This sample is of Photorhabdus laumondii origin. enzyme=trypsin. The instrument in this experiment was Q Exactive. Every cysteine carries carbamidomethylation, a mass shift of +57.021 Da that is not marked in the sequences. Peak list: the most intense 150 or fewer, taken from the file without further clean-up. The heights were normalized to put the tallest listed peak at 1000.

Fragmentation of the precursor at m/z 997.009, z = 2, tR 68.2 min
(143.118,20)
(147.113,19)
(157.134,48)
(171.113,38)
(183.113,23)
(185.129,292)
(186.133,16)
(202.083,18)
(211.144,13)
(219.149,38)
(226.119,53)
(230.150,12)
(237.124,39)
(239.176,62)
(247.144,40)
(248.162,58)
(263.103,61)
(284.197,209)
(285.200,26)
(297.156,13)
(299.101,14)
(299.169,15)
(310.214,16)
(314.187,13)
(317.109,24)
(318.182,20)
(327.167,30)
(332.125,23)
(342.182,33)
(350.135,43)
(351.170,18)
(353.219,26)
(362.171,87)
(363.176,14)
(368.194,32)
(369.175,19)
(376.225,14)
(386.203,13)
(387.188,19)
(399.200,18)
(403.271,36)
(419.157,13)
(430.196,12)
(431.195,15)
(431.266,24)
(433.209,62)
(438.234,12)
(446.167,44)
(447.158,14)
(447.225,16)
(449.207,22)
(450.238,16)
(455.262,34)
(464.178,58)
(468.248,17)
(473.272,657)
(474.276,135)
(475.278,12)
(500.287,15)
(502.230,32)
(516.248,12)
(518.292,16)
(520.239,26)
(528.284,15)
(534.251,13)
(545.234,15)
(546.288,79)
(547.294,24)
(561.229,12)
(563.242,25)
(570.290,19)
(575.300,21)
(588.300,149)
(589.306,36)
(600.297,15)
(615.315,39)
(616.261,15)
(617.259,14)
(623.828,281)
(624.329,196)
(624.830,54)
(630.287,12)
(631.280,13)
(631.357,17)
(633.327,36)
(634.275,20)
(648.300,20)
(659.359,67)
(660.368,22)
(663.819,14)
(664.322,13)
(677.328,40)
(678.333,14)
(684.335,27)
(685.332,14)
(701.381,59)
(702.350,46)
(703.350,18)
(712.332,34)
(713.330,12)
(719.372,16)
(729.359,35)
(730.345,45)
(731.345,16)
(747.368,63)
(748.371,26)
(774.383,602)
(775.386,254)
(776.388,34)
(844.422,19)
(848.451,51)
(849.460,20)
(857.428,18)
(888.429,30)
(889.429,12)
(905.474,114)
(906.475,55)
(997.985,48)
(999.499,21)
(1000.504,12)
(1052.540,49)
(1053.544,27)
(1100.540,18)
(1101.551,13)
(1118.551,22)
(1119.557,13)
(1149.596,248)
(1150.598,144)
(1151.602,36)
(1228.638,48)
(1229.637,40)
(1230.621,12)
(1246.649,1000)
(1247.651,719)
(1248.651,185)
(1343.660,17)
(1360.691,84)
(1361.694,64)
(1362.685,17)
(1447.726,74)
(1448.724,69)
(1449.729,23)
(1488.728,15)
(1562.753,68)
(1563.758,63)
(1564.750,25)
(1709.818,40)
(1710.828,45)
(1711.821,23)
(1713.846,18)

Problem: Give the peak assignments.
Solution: 143.118 [AV-CO internal]; 147.113 [y1]; 157.134 [a2]; 171.113 [AV internal]; 185.129 [b2]; 186.133 [b2 iso1]; 202.083 [SN internal]; 219.149 [VF-CO internal]; 226.119 [PQ internal]; 230.150 [y2-H2O]; 247.144 [VF internal]; 248.162 [y2]; 263.103 [FD internal]; 284.197 [b3]; 285.200 [b3 iso1]; 299.101 [DSN-H2O internal]; 317.109 [DSN internal]; 318.182 [AVF internal]; 327.167 [PQT internal]; 332.125 [FDS-H2O internal]; 342.182 [PPF internal]; 350.135 [FDS internal]; 362.171 [VFD internal]; 363.176 [VFD internal iso1]; 399.200 [PPFG internal]; 403.271 [a4]; 431.266 [b4]; 433.209 [AVFD internal]; 449.207 [VFDS internal]; 455.262 [y4-H2O]; 464.178 [FDSN internal]; 473.272 [y4]; 474.276 [y4 iso1]; 475.278 [y4 iso2]; 518.292 [a5]; 528.284 [b5-H2O]; 546.288 [b5]; 547.294 [b5 iso1]; 570.290 [y5-H2O]; 575.300 [y10++]; 588.300 [y5]; 589.306 [y5 iso1]; 615.315 [b6-H2O]; 623.828 [y11++]; 624.329 [y11++ iso1]; 624.830 [y11++ iso2]; 633.327 [b6]; 659.359 [PPFGFI internal]; 660.368 [PPFGFI internal iso1]; 677.328 [PFGFID internal]; 678.333 [PFGFID internal iso1]; 701.381 [y6]; 719.372 [a7]; 729.359 [b7-H2O]; 730.345 [b7-NH3]; 731.345 [b7-NH3 iso1]; 747.368 [b7]; 748.371 [b7 iso1]; 844.422 [b8]; 848.451 [y7]; 849.460 [y7 iso1]; 905.474 [y8]; 906.475 [y8 iso1]; 1052.540 [y9]; 1053.544 [y9 iso1]; 1149.596 [y10]; 1150.598 [y10 iso1]; 1151.602 [y10 iso2]; 1228.638 [y11-H2O]; 1229.637 [y11-H2O iso1]; 1230.621 [y11-H2O iso2]; 1246.649 [y11]; 1247.651 [y11 iso1]; 1248.651 [y11 iso2]; 1343.660 [y12-NH3]; 1360.691 [y12]; 1361.694 [y12 iso1]; 1362.685 [y12 iso2]; 1447.726 [y13]; 1448.724 [y13 iso1]; 1449.729 [y13 iso2]; 1562.753 [y14]; 1563.758 [y14 iso1]; 1564.750 [y14 iso2]; 1709.818 [y15]; 1710.828 [y15 iso1]; 1711.821 [y15 iso2]

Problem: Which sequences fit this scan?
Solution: IAVFDSNPPFGFIDPQTK
Probability correct: 99%

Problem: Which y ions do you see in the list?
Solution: y1, y2, y4, y5, y6, y7, y8, y9, y10, y11, y12, y13, y14 and y15.

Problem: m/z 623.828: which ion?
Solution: Ion: y11++. m/z: 623.828. Corresponds to the last 11 residues (PPFGFIDPQTK), charge 2+.

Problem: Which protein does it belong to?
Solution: Transporter substrate-binding domain-containing protein (GPY51_18500, A0A6L9JT05), residues 37 to 54.

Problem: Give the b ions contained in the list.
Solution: b2, b3, b4, b5, b6, b7 and b8.